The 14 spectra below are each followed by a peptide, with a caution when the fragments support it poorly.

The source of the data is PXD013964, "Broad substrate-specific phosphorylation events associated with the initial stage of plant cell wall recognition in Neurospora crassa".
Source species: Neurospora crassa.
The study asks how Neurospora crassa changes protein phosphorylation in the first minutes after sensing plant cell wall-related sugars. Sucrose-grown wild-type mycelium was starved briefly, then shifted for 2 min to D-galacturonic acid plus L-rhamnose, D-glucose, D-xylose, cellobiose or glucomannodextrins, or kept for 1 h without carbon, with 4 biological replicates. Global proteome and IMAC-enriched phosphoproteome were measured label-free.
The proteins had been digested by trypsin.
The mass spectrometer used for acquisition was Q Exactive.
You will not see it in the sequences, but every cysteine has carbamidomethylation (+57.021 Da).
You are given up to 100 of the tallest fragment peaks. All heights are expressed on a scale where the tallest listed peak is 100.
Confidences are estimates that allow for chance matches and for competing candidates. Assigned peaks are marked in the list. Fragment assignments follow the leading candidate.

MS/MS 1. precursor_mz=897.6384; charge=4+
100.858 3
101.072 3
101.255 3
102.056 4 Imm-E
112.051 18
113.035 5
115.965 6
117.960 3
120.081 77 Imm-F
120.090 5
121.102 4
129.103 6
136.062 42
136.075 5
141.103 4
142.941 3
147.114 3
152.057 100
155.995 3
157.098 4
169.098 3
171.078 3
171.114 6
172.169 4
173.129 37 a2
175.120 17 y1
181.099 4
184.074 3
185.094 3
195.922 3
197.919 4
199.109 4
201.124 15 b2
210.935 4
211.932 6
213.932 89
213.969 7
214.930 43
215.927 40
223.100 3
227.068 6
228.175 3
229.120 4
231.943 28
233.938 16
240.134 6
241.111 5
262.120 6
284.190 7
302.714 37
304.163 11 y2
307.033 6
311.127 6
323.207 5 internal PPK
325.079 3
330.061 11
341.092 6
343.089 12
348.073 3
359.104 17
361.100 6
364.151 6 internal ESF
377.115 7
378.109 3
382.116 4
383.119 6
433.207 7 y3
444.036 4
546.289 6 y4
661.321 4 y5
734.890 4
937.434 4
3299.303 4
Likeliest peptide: TVPTESFFNFFS(+79.97)PPKAPTDDDESTTSDIEER isolated at M+1, unlikely, 20%; TVPTES(+79.97)FFNFFSPPKAPTDDDESTTSDIEER isolated at M+1, unlikely, 10%; TVPTESFFNFFSPPKAPTDDDES(+79.97)TTSDIEER isolated at M+1, unlikely, 5%; TVPT(+79.97)ESFFNFFSPPKAPTDDDESTTSDIEER isolated at M+1, unlikely, 5%; something else, possible, 60%
The doubt is over which residue is modified.
Precursor neutral mass: 3586.524 Da (M+1 peak)

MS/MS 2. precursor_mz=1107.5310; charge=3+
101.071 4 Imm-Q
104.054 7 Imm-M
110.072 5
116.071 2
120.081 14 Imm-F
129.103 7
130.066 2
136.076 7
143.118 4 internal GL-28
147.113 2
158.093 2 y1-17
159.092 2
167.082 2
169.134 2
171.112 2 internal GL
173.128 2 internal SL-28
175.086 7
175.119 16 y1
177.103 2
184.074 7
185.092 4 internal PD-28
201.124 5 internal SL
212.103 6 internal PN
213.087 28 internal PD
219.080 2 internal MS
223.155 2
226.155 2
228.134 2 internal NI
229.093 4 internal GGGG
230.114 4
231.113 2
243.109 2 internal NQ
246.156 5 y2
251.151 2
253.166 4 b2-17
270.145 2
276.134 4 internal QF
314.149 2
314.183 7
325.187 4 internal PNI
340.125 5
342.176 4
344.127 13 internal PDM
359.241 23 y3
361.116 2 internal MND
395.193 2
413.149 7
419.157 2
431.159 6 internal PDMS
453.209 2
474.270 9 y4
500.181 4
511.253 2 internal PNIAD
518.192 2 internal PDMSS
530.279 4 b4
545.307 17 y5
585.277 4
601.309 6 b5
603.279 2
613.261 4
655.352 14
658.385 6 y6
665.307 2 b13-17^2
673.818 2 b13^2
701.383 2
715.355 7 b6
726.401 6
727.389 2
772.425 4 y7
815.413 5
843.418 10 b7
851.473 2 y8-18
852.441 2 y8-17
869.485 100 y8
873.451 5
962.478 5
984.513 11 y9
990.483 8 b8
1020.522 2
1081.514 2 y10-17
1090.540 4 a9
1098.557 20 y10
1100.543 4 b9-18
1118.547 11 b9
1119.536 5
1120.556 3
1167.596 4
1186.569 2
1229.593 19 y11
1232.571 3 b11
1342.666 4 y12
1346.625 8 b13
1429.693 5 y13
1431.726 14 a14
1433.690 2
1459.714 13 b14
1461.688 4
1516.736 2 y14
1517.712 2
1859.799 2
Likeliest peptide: LREMANQFQGGGGLPDMSSLMNDPNIADLAR isolated at M+2, confident, 99%
From protein: Hsc70 cochaperone (NCU10273, A7UWE4)
Precursor neutral mass: 3319.571 Da (M+2 peak)

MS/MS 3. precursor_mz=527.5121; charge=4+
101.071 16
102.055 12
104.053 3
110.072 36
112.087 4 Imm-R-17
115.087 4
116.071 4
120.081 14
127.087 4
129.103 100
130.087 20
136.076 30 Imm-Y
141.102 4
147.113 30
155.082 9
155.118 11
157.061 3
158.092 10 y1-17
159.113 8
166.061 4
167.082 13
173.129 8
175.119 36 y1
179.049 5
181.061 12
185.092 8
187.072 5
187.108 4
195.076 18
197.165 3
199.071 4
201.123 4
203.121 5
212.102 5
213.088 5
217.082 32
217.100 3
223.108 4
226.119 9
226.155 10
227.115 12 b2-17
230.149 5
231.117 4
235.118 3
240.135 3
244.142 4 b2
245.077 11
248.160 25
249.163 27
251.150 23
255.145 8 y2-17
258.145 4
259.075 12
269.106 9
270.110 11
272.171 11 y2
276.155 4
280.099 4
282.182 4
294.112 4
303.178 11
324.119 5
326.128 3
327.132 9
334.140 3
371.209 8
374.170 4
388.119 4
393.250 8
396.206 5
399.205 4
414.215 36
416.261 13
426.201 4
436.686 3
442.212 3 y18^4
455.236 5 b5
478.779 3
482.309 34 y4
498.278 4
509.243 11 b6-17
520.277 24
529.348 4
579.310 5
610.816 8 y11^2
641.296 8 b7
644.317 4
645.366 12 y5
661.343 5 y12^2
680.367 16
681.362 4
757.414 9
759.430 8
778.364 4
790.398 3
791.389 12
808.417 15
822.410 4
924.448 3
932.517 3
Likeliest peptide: SRPGGADGSTSSDGTKYPLPR isolated at M+1, probable, 90%
From protein: Ribosomal RNA-processing protein 8 (NCU05293, Q7S905)
Precursor neutral mass: 2106.019 Da (M+1 peak)

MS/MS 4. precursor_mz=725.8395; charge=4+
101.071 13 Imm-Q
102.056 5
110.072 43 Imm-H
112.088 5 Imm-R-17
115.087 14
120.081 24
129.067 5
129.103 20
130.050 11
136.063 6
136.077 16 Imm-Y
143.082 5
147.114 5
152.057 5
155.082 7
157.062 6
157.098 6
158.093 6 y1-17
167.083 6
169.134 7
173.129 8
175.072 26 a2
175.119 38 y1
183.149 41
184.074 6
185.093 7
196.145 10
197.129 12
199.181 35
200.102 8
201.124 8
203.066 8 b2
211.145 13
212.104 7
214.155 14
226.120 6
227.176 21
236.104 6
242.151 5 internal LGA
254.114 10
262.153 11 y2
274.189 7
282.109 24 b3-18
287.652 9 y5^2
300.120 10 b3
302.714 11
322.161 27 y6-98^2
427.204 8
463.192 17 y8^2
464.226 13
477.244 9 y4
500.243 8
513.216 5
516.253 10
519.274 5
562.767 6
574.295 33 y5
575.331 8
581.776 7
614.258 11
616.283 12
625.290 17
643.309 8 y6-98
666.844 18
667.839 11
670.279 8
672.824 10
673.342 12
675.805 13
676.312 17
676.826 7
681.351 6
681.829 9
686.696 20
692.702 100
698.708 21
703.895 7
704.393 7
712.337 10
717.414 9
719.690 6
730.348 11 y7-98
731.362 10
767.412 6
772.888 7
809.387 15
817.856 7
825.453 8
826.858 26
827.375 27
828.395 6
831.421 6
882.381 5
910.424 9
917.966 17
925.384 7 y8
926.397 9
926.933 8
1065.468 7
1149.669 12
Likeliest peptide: DSPIPNGHLGAQSHYSLVTPSS(+79.97)PSQSR isolated at M+1, likely, 80%; something else, unlikely, 20%
Precursor neutral mass: 2899.329 Da (M+1 peak)

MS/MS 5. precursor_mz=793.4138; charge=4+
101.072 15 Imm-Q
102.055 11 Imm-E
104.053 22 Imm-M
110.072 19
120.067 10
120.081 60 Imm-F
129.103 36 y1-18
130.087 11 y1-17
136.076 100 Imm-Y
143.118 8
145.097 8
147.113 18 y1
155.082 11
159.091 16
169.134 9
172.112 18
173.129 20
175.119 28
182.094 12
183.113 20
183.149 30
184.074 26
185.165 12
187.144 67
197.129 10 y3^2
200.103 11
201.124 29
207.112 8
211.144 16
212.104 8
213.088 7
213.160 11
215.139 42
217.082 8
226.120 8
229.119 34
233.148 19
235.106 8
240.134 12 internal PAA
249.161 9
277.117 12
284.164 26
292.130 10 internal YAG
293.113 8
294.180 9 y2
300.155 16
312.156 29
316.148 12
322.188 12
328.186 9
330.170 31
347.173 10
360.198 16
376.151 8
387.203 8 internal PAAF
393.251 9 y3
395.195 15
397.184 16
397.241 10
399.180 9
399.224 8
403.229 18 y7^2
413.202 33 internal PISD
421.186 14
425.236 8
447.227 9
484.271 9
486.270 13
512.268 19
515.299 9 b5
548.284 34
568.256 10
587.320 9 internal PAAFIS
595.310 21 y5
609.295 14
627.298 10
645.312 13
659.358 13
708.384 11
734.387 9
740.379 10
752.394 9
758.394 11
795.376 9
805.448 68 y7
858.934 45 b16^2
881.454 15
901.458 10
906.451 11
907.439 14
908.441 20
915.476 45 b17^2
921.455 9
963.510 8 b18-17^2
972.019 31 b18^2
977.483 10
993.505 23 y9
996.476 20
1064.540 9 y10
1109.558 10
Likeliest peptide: KPAAFISTISDDRGQELLYAGMPISDVFK isolated at M+1, probable, 90%
From protein: Probable ATP-citrate synthase subunit 1 (B14D6.310, Q8X097)
Precursor neutral mass: 3169.626 Da (M+1 peak)

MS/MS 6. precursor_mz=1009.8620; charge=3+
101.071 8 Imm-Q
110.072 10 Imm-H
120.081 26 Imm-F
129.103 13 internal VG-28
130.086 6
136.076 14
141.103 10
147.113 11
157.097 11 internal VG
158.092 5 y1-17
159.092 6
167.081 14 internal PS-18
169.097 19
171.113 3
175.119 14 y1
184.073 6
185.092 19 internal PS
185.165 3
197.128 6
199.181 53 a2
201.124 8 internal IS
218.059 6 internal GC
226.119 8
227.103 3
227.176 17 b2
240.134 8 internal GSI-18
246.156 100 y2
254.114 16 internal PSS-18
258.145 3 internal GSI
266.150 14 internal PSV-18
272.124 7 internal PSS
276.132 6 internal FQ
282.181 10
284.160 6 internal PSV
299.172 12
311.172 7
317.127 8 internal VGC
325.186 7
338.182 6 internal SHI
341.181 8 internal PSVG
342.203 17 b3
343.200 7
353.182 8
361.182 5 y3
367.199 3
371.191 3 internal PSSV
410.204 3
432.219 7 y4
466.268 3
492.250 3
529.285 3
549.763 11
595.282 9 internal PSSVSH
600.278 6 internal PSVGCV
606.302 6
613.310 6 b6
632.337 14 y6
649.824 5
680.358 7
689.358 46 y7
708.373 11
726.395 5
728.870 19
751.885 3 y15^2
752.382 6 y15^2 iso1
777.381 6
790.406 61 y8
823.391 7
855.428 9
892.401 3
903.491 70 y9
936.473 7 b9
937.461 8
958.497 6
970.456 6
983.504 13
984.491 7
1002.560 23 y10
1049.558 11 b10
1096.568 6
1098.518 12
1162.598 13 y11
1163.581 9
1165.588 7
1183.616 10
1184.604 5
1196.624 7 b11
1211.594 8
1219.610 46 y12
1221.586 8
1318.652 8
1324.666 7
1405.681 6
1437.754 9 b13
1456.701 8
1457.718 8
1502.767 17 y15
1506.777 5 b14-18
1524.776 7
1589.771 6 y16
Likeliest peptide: LIDPSSVSHIFQISPSVGCVITGSIADAR isolated at M+1, confident, 98%
From protein: Proteasome subunit alpha type 6 (pca-1, Q7S051)
Precursor neutral mass: 3026.564 Da (M+1 peak)

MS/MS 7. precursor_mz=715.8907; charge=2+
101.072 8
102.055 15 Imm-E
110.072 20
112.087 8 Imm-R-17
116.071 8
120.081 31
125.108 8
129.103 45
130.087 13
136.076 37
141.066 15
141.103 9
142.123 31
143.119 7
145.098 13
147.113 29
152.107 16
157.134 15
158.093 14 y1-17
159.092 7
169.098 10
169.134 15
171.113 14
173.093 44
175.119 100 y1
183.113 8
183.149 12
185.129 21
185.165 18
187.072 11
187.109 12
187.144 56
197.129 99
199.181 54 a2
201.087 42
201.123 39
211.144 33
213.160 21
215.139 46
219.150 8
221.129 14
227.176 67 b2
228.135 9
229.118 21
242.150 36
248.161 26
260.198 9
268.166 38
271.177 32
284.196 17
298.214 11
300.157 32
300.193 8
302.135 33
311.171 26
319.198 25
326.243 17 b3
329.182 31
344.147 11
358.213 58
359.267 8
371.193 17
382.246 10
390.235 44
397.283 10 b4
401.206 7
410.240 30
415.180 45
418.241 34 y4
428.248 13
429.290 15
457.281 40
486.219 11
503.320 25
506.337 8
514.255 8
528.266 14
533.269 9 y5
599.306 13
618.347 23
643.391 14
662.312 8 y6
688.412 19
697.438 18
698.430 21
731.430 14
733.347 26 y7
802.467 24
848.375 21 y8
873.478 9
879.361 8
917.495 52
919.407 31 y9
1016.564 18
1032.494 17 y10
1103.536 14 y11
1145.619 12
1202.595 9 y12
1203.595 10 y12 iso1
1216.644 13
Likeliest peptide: ILVALADAEDAATR isolated at M+2, confident, 99%
From protein: CRO1 protein (NCU06821, F5HH14)
Precursor neutral mass: 1429.767 Da (M+2 peak)

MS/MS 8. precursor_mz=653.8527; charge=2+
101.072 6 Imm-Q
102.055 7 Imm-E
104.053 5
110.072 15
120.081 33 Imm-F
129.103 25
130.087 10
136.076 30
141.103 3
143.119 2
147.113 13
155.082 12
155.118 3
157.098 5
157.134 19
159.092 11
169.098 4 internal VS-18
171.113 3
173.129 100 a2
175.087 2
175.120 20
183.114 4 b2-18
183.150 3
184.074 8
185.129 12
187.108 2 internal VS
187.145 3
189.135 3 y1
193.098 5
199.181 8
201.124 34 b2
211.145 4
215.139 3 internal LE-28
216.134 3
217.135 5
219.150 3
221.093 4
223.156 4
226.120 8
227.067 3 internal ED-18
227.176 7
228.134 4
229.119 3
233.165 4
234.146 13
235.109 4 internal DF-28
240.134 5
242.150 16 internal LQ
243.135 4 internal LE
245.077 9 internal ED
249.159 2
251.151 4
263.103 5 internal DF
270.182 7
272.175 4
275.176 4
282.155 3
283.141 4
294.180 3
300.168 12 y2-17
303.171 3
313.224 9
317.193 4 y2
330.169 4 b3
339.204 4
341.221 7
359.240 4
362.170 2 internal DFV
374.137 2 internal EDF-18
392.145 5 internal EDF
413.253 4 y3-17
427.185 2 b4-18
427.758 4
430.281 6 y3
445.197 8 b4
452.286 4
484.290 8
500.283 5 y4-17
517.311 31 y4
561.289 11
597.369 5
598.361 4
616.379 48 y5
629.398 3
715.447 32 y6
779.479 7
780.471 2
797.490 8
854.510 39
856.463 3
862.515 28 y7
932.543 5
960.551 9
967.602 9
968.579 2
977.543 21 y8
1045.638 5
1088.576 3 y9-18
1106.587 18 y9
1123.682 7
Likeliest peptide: SLEDFVVSLQR(+14.02), likely, 80%; something else, unlikely, 20%
Precursor neutral mass: 1305.691 Da

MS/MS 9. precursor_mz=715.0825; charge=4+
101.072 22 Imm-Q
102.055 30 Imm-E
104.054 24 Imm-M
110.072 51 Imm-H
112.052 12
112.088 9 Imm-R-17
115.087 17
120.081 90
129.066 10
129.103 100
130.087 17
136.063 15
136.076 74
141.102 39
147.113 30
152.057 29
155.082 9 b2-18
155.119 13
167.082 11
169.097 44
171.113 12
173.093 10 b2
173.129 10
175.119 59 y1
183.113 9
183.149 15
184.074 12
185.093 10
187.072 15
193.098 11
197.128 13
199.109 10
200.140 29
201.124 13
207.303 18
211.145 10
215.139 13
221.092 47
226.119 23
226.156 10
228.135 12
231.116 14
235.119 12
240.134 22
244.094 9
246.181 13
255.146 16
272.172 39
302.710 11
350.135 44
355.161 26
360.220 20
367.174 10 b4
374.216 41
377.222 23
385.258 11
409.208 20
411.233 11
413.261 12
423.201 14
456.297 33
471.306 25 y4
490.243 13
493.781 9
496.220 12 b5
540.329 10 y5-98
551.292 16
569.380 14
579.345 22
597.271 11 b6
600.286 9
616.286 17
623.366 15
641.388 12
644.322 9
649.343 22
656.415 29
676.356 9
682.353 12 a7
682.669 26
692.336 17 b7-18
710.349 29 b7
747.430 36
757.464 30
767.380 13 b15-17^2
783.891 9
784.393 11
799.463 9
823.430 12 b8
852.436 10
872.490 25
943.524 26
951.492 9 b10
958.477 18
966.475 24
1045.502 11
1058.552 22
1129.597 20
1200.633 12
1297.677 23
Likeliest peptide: TAGHETLIAGMQDKPSTT(+79.97)PTTS(+79.97)PAKR isolated at M+1, unlikely, 35%; TAGHETLIAGMQDKPS(+79.97)TTPTTS(+79.97)PAKR isolated at M+1, unlikely, 10%; TAGHETLIAGMQDKPST(+79.97)TPTTS(+79.97)PAKR isolated at M+1, unlikely, 10%; TAGHETLIAGMQDKPSTTPTT(+79.97)S(+79.97)PAKR isolated at M+1, unlikely, 5%; something else, possible, 40%
The doubt is over which residue is modified.
Precursor neutral mass: 2856.301 Da (M+1 peak)

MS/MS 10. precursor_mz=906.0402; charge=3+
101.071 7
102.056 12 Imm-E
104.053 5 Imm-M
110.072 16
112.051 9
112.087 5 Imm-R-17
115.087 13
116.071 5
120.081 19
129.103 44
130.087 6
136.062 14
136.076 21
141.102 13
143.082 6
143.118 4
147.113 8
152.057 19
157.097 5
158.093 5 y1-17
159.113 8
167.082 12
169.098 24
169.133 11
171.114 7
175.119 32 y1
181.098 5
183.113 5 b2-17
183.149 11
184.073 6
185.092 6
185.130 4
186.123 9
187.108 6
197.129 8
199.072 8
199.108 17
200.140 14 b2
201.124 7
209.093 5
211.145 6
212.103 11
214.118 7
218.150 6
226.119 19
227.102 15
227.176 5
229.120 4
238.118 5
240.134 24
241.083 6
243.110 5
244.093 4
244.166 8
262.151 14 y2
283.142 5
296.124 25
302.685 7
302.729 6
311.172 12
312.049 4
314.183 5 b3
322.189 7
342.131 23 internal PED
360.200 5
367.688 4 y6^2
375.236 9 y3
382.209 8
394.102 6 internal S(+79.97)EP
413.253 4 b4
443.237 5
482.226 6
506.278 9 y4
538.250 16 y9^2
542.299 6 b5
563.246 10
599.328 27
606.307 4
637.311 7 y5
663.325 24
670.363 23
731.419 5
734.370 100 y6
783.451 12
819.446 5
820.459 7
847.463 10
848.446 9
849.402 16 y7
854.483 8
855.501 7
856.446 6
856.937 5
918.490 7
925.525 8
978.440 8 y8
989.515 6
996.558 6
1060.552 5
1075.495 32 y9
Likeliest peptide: AKNVEEDNESDLS(+79.97)EPEDPMMLSR isolated at M+1, possible, 50%; AKNVEEDNES(+79.97)DLSEPEDPMMLSR isolated at M+1, unlikely, 25%; AKNVEEDN(+0.98)ES(+79.97)DLSEPEDPMMLSR, unlikely, 25%
From protein: Zuotin (NCU03009, Q1K934)
Precursor neutral mass: 2715.099 Da (M+1 peak)

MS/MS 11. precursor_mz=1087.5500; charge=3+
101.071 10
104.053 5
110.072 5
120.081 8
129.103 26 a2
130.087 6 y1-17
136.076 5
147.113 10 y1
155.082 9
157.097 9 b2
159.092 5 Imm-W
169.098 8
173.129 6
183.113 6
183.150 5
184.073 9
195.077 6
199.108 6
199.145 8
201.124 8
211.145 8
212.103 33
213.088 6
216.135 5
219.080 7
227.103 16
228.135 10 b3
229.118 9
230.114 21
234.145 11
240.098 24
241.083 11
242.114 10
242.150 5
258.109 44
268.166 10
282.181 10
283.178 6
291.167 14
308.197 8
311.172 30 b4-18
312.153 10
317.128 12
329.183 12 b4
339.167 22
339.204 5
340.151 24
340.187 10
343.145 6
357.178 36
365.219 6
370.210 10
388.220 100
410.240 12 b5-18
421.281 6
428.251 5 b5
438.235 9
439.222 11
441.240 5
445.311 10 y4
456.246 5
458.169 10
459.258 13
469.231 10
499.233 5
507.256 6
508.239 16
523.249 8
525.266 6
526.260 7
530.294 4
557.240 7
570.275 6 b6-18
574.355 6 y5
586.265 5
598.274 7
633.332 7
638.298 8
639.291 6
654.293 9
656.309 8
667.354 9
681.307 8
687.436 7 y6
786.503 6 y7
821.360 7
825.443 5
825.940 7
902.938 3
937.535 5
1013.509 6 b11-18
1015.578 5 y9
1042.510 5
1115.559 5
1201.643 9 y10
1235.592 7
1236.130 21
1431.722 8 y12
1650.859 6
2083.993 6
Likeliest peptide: VGATVCGVSSIPELEETVTEWNDVLEGLKK isolated at M+1, probable, 90%
From protein: L-galactose dehydrogenase (NCU05594, Q7S6W9)
Precursor neutral mass: 3259.628 Da (M+1 peak)

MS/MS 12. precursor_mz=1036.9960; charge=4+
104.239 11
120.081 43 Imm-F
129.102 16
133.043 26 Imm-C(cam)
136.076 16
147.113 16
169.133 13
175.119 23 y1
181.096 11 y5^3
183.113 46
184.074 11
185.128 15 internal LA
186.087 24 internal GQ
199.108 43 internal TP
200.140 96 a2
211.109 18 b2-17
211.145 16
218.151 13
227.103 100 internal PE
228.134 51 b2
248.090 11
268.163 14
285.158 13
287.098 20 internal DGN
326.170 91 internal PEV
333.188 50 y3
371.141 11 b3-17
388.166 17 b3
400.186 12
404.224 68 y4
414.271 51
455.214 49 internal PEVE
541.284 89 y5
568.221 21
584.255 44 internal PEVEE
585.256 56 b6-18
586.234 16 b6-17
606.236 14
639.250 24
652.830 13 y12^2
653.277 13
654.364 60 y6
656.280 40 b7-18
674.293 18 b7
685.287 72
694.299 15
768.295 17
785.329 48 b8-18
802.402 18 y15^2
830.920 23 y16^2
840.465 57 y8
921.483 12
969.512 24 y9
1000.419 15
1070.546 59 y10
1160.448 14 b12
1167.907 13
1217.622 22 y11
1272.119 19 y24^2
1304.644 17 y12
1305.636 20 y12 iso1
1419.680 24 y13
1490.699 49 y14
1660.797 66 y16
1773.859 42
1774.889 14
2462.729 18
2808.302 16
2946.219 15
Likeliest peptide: QVCGGTAEGQDGNLLTPEVEESVLGLADSFTESVLHAASR isolated at M+1, likely, 80%; QVCGGTAEGQDGN(+0.98)LLTPEVEESVLGLADSFTESVLHAASR, unlikely, 10%
A deamidated peptide is hard to tell from a heavier isotope of the unmodified one.
From protein: Transcription initiation factor TFIID subunit 12 domain-containing protein (NCU02223, Q7S4H0)
Precursor neutral mass: 4143.955 Da (M+1 peak)

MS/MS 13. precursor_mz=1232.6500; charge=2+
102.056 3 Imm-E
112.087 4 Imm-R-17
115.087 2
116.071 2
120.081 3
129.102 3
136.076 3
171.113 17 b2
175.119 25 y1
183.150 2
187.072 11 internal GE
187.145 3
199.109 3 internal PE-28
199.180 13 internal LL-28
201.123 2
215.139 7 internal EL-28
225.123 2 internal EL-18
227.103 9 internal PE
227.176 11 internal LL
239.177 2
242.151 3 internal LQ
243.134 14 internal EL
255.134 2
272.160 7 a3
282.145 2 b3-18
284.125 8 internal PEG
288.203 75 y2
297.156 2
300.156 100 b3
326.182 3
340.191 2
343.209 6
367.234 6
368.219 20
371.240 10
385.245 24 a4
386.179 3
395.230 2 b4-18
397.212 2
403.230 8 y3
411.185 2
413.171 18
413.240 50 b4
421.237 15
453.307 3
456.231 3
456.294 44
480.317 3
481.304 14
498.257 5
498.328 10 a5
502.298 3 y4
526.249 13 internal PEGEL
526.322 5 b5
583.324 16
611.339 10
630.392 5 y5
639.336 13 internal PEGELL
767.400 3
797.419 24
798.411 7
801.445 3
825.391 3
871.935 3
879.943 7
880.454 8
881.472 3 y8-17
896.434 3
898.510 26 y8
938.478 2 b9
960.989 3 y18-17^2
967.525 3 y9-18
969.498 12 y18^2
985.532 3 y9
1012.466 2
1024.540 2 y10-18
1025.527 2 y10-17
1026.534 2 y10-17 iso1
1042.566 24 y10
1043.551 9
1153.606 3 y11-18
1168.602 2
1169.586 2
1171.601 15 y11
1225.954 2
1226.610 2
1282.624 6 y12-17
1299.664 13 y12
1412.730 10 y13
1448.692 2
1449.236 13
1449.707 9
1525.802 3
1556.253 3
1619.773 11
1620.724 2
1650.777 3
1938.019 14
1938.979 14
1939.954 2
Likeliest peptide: IGELLPEGELLQEGSPGNKVDLR isolated at M+1, confident, 99%
From protein: AhpC/TSA family protein (NCU06880, Q7S3H3)
Precursor neutral mass: 2463.285 Da (M+1 peak)

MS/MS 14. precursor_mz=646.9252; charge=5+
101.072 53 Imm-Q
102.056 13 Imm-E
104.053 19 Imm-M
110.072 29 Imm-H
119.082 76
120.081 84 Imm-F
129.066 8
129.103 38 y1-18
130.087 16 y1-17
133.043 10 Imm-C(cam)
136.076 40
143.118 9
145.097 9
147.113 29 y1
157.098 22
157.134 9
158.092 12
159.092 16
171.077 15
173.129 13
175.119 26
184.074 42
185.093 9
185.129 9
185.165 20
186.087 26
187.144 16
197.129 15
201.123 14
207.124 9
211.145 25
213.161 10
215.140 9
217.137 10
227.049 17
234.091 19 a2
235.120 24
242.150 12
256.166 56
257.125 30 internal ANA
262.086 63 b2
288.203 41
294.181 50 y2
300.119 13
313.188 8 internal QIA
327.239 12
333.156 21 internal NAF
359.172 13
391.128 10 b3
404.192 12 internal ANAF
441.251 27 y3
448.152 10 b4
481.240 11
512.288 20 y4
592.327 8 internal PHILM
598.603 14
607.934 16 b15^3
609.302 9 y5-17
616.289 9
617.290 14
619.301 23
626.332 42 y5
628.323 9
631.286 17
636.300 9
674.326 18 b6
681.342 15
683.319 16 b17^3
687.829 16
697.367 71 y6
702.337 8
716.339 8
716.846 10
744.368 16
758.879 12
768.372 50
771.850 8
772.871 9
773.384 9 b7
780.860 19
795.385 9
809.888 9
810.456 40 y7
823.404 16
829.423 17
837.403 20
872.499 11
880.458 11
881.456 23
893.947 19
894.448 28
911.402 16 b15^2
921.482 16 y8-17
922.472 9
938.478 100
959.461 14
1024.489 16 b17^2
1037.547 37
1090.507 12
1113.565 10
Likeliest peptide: TCEGILVCHEHNHPHILMLQIANAFFK isolated at M+1, probable, 95%
From protein: Cleavage and polyadenylation specificity factor subunit 5 (NCU09014, Q7S0R9)
Precursor neutral mass: 3229.590 Da (M+1 peak)